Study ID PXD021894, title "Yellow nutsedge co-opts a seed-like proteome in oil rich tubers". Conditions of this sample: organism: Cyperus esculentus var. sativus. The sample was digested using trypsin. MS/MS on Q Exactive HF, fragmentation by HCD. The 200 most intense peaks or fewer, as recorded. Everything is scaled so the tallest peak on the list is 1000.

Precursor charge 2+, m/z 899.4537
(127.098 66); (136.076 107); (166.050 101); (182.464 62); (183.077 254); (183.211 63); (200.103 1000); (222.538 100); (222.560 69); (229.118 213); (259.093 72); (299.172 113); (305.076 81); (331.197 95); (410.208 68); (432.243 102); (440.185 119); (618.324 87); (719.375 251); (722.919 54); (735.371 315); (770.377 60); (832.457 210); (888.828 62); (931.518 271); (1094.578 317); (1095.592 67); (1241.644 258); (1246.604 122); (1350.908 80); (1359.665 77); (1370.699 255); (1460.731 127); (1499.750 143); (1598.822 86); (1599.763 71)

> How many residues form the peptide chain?
Its length is 15 residues.

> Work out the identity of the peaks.
| m/z | ion |
|---|---|
| 331.20 | y3 +SPK |
| 432.24 | y4 +T |
| 618.32 | y5 +W |
| 719.38 | y6 +T |
| 832.46 | y7 +I |
| 931.52 | y8 +V |
| 1094.58 | y9 +Y |
| 1241.64 | y10 +F |
| 1370.70 | y11 +E |
| 1499.75 | y12 +E |
| 1598.82 | y13 +V |
| 200.10 | b2 +AQ |
| 299.17 | b3 +V |
| 183.08 | b2-17 |
| 410.21 | b4-18 |
| 229.12 | int VE |
| 259.09 | int EE |
| 440.19 | int EFY |
| 136.08 | imm. Y |

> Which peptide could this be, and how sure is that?
1. AQVEEFYVITWTSPK: 99%

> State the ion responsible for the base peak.
The peak at m/z 200.103 is assigned to b2, which represents the first 2 residues (AQ), charge 1+.